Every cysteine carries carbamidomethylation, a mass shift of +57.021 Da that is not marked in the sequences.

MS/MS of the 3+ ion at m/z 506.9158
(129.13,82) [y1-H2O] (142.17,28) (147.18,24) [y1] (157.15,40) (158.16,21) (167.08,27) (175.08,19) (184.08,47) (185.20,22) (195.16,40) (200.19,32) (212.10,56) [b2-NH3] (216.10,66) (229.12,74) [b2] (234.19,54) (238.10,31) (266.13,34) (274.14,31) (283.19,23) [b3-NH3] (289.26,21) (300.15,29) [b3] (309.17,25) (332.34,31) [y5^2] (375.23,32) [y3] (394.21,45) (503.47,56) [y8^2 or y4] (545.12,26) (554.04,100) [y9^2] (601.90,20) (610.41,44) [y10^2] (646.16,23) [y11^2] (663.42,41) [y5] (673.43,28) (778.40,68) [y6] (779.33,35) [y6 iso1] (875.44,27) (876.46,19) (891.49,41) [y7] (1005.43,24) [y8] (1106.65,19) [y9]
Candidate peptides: {"NNALTNLDCKNNK": "99%"}
Monoisotopic mass: 1517.7256 Da
Backbone bonds with an ion: 9 of 12
Measured neutral mass: 1517.726 Da
Residues the ladder does not order: C9-K10

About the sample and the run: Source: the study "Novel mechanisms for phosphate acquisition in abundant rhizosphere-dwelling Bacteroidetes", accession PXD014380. The sample is from Flavobacterium sp. 316. The study asks how rhizosphere Flavobacterium acquire phosphorus. The model strain Flavobacterium johnsoniae DSM2064 was grown in triplicate cultures in minimal medium with replete or deplete phosphate, and proteins were analysed by label-free shotgun proteomics. The sample: strain: DSM2064 (UW101); treatment: phosphate replete; dose: 1.4 mM KH2PO4; medium: Minimal A medium with glucose. Enzymatic digestion was performed using trypsin. The instrument used was Orbitrap Fusion ETD. Fragment m/z values are accurate only to about 0.5.